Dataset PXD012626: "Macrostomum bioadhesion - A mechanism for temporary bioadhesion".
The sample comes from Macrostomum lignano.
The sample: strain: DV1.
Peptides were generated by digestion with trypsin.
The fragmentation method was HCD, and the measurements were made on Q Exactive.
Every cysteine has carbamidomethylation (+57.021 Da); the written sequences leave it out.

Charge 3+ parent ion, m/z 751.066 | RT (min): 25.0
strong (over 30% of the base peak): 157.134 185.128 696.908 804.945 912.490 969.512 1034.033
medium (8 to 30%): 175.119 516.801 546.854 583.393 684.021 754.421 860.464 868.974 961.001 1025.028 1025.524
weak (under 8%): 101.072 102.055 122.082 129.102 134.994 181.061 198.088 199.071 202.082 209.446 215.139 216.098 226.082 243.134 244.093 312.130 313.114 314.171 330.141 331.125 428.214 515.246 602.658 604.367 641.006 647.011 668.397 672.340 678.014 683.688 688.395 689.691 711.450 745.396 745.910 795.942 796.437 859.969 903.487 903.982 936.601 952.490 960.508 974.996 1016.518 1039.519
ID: AIENSQTDGQDRPKQPVVIR
Chance of being right: 0.99
Next best: none close
Explained intensity: 89%; Bond coverage: 14 of 19; Order not fixed by the main ion series: A1-I2, P13-K14, P16-I19
Interpreted peaks: 157.134 = a2+, 696.908 = y12++, 1034.033 = y18++, 185.128 = b2+, 969.512 = y17++, 804.945 = y14++, 912.490 = y16++, 1025.524 = y18-NH3++, 546.854 = y9++, 868.974 = y15++, 754.421 = y13++, 175.119 = y1+, 1025.028 = y18-H2O++, 961.001 = y17-NH3++, 583.393 = y5+, 860.464 = y15-NH3++, 226.082 = internal EN-H2O, 314.171 = b3+, 313.114 = internal ENS-H2O, 244.093 = internal EN, 102.055 = E immonium, 936.601 = y8+, 903.982 = y16-NH3++, 216.098 = internal SQ, 604.367 = y10++, 688.395 = y12-NH3++, 243.134 = internal IE, 859.969 = y15-H2O++, 960.508 = y17-H2O++, 689.691 = y18+++, 796.437 = y14-NH3++, 515.246 = b5+, 903.487 = y16-H2O++, 331.125 = internal ENS, 215.139 = internal IE-CO, 202.082 = internal NS, 101.072 = Q immonium, 198.088 = internal SQ-H2O, 330.141 = internal NSQ, 745.396 = prec-NH3+++, 711.450 = y6+, 428.214 = b4+, 312.130 = internal NSQ-H2O, 745.910 = y13-NH3++, 668.397 = y11++, 795.942 = y14-H2O++